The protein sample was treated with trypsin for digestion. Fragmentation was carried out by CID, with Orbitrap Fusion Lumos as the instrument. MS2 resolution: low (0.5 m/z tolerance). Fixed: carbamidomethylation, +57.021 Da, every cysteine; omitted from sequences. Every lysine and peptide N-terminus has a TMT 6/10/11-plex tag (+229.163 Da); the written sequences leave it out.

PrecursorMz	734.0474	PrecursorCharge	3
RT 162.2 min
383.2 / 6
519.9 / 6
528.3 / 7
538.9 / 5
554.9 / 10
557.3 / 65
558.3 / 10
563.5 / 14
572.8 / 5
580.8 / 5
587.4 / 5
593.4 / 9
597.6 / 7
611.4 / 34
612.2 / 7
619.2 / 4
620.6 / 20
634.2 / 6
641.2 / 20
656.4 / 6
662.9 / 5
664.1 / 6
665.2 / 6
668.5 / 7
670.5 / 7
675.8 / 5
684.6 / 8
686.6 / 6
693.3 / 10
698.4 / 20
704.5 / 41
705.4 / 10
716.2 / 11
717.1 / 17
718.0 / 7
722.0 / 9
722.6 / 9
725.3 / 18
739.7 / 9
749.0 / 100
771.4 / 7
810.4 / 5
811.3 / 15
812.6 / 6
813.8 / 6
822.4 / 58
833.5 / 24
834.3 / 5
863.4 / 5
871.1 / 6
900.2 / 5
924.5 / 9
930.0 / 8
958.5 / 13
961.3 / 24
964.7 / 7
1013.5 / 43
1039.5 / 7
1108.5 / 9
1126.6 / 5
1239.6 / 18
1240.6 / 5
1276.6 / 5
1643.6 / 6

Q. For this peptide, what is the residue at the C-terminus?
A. R, arginine.

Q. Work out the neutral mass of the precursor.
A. Using (m/z − 1.00728) × 3, the mass is 2199.120 Da.

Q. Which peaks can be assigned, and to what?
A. 557.3 is y4; 704.5 is y5 +F; 833.5 is y6 +E; 961.3 is y7 +Q; 1276.6 is y10 +DSL; 811.3 is b5; 924.5 is b6 +L; 1039.5 is b7 +D; 1126.6 is b8 +S; 1239.6 is b9 +L; 620.6 is b9++; 684.6 is b10++ +Q; 749.0 is b11++ +E; 822.4 is b12++ +F; 871.1 is b13++ +P; 1013.5 is b15++ +WV; 810.4 is y13-H2O++; 1108.5 is b8-H2O; 554.9 is b8-H2O++; 611.4 is b9-H2O++; 563.5 is b8++ or b3; 558.3 is y4 isotope; 705.4 is y5 isotope; 834.3 is y6 isotope; 1240.6 is b9 isotope

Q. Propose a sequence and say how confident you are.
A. AFDTFLDSLQEFPWVR (prob. 99%)